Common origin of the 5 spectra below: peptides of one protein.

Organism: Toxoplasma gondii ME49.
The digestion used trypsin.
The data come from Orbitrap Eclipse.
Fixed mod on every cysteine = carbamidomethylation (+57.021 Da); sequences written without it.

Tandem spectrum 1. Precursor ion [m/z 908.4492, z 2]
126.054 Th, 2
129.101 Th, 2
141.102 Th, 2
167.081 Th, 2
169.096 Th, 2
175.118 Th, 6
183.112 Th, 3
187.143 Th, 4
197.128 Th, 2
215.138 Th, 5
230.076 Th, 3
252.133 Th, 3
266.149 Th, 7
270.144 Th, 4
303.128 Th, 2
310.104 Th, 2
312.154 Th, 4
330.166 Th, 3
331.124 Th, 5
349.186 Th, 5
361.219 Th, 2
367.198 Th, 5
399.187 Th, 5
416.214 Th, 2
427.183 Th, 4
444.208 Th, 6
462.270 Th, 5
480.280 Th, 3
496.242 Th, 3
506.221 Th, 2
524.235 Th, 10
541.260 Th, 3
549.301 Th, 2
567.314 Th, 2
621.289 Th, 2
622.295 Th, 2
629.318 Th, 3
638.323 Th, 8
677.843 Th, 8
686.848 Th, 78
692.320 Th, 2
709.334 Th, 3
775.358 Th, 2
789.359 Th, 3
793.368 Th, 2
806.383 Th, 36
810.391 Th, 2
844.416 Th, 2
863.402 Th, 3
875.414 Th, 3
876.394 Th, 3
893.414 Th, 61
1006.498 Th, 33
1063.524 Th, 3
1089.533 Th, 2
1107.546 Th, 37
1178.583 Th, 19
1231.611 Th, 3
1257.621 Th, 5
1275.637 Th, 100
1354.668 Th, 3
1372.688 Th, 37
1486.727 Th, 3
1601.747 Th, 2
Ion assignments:
- 175.118: y1
- 361.219: y3
- 462.270: y4
- 622.295: y5
- 709.334: y6
- 806.383: y7
- 893.414: y8
- 1006.498: y9
- 1107.546: y10
- 1178.583: y11
- 1275.637: y12
- 1372.688: y13
- 686.848: y13 2+
- 1486.727: y14
- 1601.747: y15
- 215.138: b2
- 330.166: b3
- 444.208: b4
- 541.260: b5
- 810.391: b8
- 789.359: y7-NH3
- 876.394: y8-NH3
- 1089.533: y10-H2O
- 1257.621: y12-H2O
- 629.318: y12-H2O 2+
- 1354.668: y13-H2O
- 677.843: y13-H2O 2+
- 197.128: b2-H2O
- 312.154: b3-H2O
- 427.183: b4-NH3
- 524.235: b5-NH3
- 621.289: b6-NH3
- 692.320: b7-NH3
- 793.368: b8-NH3
- 187.143: a2
- 416.214: a4
- 141.102: int(PA-CO)
- 169.096: int(PA)
- 230.076: int(DN)
- 252.133: int(PAT-H2O)
- 266.149: int(PPA)
- 270.144: int(PAT)
- 331.124: int(TDN)
- 367.198: int(PPAT)
- 480.280: int(PPATI)
- 567.314: int(PPATIS)
Assignment: LTDNPPATISPSCTSVR (0.99)

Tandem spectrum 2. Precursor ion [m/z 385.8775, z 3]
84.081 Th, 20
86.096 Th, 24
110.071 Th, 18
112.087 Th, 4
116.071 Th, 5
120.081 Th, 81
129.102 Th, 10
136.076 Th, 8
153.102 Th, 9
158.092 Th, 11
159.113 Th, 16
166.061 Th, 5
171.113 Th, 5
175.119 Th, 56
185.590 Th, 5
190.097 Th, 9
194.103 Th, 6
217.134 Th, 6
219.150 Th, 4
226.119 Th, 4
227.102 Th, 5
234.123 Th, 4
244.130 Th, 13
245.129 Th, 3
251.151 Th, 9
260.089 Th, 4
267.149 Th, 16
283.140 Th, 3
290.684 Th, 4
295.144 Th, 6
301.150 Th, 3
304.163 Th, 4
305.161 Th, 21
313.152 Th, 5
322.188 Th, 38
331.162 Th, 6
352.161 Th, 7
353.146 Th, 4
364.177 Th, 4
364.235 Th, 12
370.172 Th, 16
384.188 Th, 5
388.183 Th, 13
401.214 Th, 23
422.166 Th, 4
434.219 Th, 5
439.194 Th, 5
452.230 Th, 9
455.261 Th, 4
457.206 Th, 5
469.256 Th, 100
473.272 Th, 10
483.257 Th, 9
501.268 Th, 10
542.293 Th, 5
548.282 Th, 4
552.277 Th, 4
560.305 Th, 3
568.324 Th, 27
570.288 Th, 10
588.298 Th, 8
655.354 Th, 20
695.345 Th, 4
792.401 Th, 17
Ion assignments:
- 175.119: y1
- 322.188: y2
- 469.256: y3
- 568.324: y4
- 655.354: y5
- 244.130: b2
- 301.150: b3
- 388.183: b4
- 501.268: b5
- 588.298: b6
- 158.092: y1-NH3
- 305.161: y2-NH3
- 452.230: y3-NH3
- 226.119: b2-H2O
- 227.102: b2-NH3
- 283.140: b3-H2O
- 370.172: b4-H2O
- 185.590: b4-H2O 2+
- 483.257: b5-H2O
- 570.288: b6-H2O
- 473.272: a5
- 560.305: a6
- 260.089: int(DGS)
- 267.149: int(FF-CO)
- 295.144: int(FF)
- 84.081: imm K-NH3
- 86.096: imm L/I
- 112.087: imm R-NH3
- 120.081: imm F
Assignment: KDGSISVFFR (0.99)

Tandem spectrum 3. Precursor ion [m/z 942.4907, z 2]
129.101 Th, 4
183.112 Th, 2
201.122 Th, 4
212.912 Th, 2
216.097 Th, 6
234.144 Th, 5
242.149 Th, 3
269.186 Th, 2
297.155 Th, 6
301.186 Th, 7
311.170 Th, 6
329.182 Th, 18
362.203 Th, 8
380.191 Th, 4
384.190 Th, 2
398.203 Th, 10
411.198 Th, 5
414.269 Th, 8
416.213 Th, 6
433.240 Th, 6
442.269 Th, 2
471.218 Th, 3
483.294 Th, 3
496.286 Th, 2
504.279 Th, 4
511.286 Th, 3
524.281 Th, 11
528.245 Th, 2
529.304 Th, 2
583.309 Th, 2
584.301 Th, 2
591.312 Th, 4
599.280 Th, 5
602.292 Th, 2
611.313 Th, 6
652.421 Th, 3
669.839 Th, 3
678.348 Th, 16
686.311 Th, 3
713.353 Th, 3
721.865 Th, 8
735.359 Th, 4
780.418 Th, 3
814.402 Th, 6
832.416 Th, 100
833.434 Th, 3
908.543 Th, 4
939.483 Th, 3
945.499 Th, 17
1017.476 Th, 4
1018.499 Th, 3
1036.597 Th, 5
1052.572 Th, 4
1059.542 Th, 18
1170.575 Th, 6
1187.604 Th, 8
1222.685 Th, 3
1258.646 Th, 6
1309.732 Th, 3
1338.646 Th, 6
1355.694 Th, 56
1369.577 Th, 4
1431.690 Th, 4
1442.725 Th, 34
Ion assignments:
- 234.144: y2
- 362.203: y4
- 433.240: y5
- 504.279: y6
- 591.312: y7
- 678.348: y8
- 735.359: y9
- 832.416: y10
- 945.499: y11
- 1059.542: y12
- 1187.604: y13
- 1258.646: y14
- 1355.694: y15
- 1442.725: y16
- 721.865: y16 2+
- 201.122: b2
- 329.182: b4
- 442.269: b5
- 529.304: b6
- 939.483: b10
- 1052.572: b11
- 129.101: y1-H2O
- 416.213: y5-NH3
- 814.402: y10-H2O
- 1170.575: y13-NH3
- 669.839: y15-NH3 2+
- 713.353: y16-NH3 2+
- 833.434: y19-H2O 2+
- 183.112: b2-H2O
- 311.170: b4-H2O
- 511.286: b6-H2O
- 301.186: a4
- 414.269: a5
- 216.097: int(SAG)
- 242.149: int(AGI)
- 297.155: int(PAQ)
- 384.190: int(SPAQ)
- 411.198: int(PAQN)
- 471.218: int(PGSSAA)
- 524.281: int(PAQNL)
Assignment: ISAGISPAQNLPGSSAAGASK (0.90)

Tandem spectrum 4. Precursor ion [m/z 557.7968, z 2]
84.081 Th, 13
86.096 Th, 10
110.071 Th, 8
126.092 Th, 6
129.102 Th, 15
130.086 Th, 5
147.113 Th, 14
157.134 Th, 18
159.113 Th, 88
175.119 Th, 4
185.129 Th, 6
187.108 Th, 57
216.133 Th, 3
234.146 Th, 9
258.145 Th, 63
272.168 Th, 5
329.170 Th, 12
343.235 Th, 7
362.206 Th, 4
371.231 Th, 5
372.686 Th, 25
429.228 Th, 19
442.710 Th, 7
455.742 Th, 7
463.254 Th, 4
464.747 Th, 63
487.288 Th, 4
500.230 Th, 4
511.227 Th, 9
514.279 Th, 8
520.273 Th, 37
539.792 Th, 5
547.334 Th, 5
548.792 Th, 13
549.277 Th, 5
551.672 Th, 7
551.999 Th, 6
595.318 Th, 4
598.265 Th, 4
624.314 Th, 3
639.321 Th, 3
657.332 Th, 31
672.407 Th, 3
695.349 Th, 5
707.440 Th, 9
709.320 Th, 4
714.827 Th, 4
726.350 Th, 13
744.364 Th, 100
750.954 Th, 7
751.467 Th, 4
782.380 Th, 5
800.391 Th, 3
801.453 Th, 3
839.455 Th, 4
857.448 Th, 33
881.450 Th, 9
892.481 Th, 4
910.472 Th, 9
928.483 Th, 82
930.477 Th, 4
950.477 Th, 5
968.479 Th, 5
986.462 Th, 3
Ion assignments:
- 147.113: y1
- 234.146: y2
- 362.206: y4
- 463.254: y5
- 520.273: y6
- 657.332: y7
- 329.170: y7 2+
- 744.364: y8
- 372.686: y8 2+
- 857.448: y9
- 429.228: y9 2+
- 928.483: y10
- 464.747: y10 2+
- 514.279: y11 2+
- 187.108: b2
- 258.145: b3
- 371.231: b4
- 595.318: b6
- 881.450: b10
- 968.479: b11
- 129.102: y1-H2O
- 130.086: y1-NH3
- 216.133: y2-H2O
- 639.321: y7-H2O
- 726.350: y8-H2O
- 910.472: y10-H2O
- 455.742: y10-H2O 2+
- 950.477: b11-H2O
- 159.113: a2
- 343.235: a4
- 548.792: parent-H2O 2+
- 157.134: int(AI-CO)
- 185.129: int(AI)
- 84.081: imm K-NH3
- 86.096: imm L/I
- 110.071: imm H
Assignment: SVAISHGTGASK (0.99)

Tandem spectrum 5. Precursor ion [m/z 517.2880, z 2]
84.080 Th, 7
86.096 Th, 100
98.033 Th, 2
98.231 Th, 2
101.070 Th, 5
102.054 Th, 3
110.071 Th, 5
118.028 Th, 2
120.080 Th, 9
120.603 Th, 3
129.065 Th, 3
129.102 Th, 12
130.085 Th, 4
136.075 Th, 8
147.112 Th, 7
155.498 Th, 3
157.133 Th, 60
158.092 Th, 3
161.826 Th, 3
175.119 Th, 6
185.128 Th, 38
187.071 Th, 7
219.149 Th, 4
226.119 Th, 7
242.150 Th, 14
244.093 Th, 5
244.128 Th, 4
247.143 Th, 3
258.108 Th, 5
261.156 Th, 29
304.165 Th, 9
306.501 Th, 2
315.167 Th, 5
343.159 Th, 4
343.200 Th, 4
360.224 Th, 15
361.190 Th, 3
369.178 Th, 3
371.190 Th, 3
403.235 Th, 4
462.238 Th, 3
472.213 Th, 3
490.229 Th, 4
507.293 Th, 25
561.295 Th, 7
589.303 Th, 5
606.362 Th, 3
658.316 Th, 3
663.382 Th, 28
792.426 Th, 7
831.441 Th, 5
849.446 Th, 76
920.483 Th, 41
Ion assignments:
- 147.112: y1
- 261.156: y2
- 360.224: y3
- 507.293: y4
- 606.362: y5
- 663.382: y6
- 792.426: y7
- 849.446: y8
- 920.483: y9
- 185.128: b2
- 242.150: b3
- 371.190: b4
- 129.102: y1-H2O
- 130.085: y1-NH3
- 244.128: y2-NH3
- 343.200: y3-NH3
- 831.441: y8-H2O
- 157.133: a2
- 101.070: int(AG-CO)
- 129.065: int(AG)
- 187.071: int(GE)
- 219.149: int(VF-CO)
- 244.093: int(GEG)
- 247.143: int(VF)
- 258.108: int(AGE)
- 304.165: int(GVF)
- 343.159: int(GEGV)
- 361.190: int(FVN)
- 403.235: int(GVFV)
- 84.080: imm K-NH3
- 86.096: imm L/I
- 102.054: imm E
- 120.080: imm F
Assignment: LAGEGVFVNK (0.99)

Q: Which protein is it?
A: Uncharacterized protein (TGME49_225690, S8G5U5).